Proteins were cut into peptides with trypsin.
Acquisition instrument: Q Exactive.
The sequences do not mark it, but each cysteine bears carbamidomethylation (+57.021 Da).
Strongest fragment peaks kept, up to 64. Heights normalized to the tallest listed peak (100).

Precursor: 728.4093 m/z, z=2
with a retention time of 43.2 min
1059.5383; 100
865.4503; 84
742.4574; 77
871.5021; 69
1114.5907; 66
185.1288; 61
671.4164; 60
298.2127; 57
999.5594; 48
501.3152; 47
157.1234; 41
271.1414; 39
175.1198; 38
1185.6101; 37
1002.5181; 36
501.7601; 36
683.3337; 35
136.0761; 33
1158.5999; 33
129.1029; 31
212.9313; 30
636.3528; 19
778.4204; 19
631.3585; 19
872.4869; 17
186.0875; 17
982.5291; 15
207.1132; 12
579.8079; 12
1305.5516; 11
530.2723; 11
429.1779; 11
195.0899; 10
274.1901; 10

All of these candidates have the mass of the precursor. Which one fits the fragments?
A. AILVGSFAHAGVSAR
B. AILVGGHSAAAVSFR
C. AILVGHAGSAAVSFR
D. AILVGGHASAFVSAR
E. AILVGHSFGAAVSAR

The answer is E. A count of matched b and y ions gives 10 for A, 10 for B, 11 for C, 10 for D and 13 for E.

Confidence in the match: 99%
Ion assignments: {"y1 +R": 175.1198, "y7": 631.3585, "y8 +F": 778.4204, "y9 +S": 865.4503, "y10 +H": 1002.5181, "y10(2+)": 501.7601, "y11 +G": 1059.5383, "y11(2+)": 530.2723, "y12 +V": 1158.5999, "y12(2+)": 579.8079, "y13(2+) +L": 636.3528, "b2 +AI": 185.1288, "b3 +L": 298.2127, "int(GH)": 195.0899}